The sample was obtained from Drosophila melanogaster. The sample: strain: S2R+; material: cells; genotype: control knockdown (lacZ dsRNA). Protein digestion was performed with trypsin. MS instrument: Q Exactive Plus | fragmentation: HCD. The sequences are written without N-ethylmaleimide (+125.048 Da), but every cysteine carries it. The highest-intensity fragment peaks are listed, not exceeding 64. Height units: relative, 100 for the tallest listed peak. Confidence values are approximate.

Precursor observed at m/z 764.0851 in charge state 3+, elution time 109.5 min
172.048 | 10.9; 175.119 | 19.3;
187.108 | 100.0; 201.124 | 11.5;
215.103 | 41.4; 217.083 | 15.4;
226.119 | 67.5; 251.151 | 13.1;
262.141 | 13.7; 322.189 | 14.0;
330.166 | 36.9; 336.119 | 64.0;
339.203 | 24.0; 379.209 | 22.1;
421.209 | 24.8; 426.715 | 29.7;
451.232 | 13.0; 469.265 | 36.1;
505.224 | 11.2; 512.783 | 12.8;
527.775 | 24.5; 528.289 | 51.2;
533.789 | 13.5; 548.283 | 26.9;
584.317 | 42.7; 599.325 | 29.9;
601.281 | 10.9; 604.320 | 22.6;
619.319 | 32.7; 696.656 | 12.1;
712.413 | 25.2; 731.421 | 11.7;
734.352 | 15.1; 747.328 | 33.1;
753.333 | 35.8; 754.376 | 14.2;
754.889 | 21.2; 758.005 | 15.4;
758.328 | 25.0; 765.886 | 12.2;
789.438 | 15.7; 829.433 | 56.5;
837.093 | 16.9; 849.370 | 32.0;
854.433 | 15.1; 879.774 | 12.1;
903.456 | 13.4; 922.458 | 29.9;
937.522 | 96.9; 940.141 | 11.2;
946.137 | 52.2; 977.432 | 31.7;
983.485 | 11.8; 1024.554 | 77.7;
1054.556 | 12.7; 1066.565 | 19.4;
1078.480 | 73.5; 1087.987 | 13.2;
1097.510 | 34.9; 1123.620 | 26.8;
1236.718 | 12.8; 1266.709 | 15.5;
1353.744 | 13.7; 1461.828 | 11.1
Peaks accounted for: 175.119 -> y1+; 251.151 -> b2+; 339.203 -> int(PQL); 379.209 -> b3+; 451.232 -> int(QPQP); 469.265 -> y8++; 512.783 -> y9++; 527.775 -> b9++; 528.289 -> y4+; 548.283 -> int(PQPQP); 584.317 -> b10++; 599.325 -> y5+; 604.320 -> b5+; 712.413 -> y6+; 731.421 -> y13++; 829.433 -> b7+; 937.522 -> y8+; 1024.554 -> y9+; 1054.556 -> b9+; 1123.620 -> y10+; 1236.718 -> y11+; 1266.709 -> b11+; 1353.744 -> b12+; 1461.828 -> y13+
ID: LHQPQPQPQLVSPQLAPQQR
Reliability: firm, 99%
Error: -0.3 ppm
Matched intensity: 40%
Cleavages seen: 12 of 19
Source protein: Brahma associated protein 170kD (Bap170, A1Z6M0)
Species: Drosophila melanogaster
Precursor neutral mass: 2289.233 Da
Stretches of unproven order: L1-H2, P4-Q5, P6-Q7, P8-Q9, P13-Q14, P17-Q19